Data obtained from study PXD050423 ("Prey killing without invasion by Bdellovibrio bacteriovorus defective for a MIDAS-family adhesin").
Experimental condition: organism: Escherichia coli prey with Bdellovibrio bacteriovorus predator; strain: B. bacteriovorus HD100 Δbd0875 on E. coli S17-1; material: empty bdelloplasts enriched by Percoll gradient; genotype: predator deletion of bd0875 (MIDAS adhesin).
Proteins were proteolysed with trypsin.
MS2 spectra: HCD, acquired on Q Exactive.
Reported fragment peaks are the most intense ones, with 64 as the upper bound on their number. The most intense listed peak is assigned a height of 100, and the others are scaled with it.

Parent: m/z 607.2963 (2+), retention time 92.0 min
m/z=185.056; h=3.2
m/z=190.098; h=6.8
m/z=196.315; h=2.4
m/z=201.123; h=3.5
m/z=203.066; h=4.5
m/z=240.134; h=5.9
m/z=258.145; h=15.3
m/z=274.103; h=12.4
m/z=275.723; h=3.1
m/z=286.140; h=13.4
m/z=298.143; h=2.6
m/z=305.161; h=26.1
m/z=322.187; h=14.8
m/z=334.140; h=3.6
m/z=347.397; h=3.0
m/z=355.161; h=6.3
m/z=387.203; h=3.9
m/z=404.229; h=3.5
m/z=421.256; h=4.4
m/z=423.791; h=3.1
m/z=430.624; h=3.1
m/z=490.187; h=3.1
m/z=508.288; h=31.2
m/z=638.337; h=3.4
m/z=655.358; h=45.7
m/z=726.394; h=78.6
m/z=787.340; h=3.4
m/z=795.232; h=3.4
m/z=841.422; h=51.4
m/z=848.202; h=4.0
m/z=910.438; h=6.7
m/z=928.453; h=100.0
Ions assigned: 928.453 y8 | 726.394 y6 | 841.422 y7 | 655.358 y5 | 508.288 y4 | 305.161 y2-NH3 | 258.145 a3 | 322.187 y2 | 286.140 b3 | 274.103 SDA internal | 910.438 y8-H2O | 355.161 b4-H2O | 203.066 SD internal | 421.256 y3 | 334.140 DAF internal | 201.123 LS internal | 404.229 y3-NH3 | 185.056 SD-H2O internal
Matches:
1. DGLSDAFSVFR (near certain, 99%)
PTMs: none; Chemical formula: C54H80N14O18; Calculated monoisotopic mass: 1212.5775 Da; Intensity explained: 89%; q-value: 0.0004; Measured neutral mass: 1212.578 Da; Stretches of unproven order: D1-L3, F10-R11